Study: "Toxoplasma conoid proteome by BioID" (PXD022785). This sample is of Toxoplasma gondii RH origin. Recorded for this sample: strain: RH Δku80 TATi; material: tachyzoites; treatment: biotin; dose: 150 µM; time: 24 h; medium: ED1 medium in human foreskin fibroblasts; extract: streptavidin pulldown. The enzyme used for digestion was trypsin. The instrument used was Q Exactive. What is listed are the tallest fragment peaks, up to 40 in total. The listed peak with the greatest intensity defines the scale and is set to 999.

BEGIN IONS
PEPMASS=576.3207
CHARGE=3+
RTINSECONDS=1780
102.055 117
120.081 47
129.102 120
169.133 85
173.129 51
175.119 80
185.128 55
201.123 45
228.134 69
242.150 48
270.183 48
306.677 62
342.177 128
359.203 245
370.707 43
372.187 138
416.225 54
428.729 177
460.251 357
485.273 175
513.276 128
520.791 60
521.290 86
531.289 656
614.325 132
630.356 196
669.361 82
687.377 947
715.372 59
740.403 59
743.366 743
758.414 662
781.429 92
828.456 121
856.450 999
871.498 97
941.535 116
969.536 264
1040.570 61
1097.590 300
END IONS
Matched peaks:
102.055	imm E
173.129	int LS-CO
175.119	y1+
185.128	int IA
201.123	int LS
228.134	int AGV
242.150	int IAG
306.677	y6-H2O++
342.177	y3-NH3+
359.203	y3+
370.707	y8-H2O++
372.187	b6++
428.729	b7++
460.251	y4+
485.273	b8++
513.276	y5-H2O+
520.791	b9++
531.289	y5+
614.325	b5+
630.356	y6+
669.361	y7-H2O+
687.377	y7+
715.372	a6+
740.403	y8-H2O+
743.366	b6+
758.414	y8+
828.456	a7+
856.450	b7+
871.498	y9+
941.535	a8+
969.536	b8+
1040.570	b9+
1097.590	b10+
Potential peptides:
1. RLSQEELIAGVATPSR | 99%
Error: +1.7 ppm | Share of listed intensity explained: 93% | Protein: Putative transmembrane protein (BN1205_095330, B6K8J1) | Protein positions: 3925-3940 | Organism: Toxoplasma gondii | Neutral mass: 1725.940 Da | Stretches of unproven order: R1-E5, P14-S15